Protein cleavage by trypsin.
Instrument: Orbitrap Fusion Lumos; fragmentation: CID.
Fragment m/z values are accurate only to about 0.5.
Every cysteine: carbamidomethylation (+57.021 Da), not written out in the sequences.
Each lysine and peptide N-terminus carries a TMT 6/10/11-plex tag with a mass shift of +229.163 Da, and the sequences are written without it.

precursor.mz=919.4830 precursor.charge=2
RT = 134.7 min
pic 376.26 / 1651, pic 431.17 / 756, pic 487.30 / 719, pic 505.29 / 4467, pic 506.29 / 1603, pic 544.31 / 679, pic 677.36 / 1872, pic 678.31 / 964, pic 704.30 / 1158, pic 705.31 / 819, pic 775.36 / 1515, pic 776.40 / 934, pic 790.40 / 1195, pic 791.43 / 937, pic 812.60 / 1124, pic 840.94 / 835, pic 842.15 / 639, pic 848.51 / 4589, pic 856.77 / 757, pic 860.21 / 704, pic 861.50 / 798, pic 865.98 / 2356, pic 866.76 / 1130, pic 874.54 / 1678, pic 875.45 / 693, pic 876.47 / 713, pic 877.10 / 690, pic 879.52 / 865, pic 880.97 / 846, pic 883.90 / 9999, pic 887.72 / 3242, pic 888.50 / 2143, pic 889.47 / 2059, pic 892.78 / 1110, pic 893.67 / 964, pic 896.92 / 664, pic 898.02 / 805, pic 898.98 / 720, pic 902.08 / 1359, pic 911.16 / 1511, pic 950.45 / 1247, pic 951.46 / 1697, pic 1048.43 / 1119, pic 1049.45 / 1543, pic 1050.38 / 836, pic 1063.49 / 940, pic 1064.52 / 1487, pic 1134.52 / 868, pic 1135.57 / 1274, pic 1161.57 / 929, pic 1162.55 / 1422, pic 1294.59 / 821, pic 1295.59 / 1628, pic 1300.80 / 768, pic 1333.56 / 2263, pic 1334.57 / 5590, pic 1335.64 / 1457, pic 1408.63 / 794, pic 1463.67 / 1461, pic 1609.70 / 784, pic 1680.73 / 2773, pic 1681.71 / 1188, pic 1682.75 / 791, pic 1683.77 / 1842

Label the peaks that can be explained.
* 376.26 = y1
* 431.17 = b2
* 487.30 = y2-H2O
* 505.29 = y2
* 506.29 = y2 M+1
* 544.31 = b3
* 677.36 = y4
* 678.31 = y4 M+1
* 704.30 = b4
* 775.36 = b5
* 776.40 = b5 M+1
* 790.40 = y5
* 888.50 = b6
* 950.45 = y6
* 1048.43 = b7
* 1063.49 = y7
* 1134.52 = y8
* 1161.57 = b8
* 1294.59 = y9
* 1333.56 = b10

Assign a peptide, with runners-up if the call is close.
SNLCALCIGDEK
Match probability: 99%

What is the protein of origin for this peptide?
Lactotransferrin (Ltf, P08071), residues 517 to 528.

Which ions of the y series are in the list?
y1, y2, y4, y5, y6, y7, y8 and y9.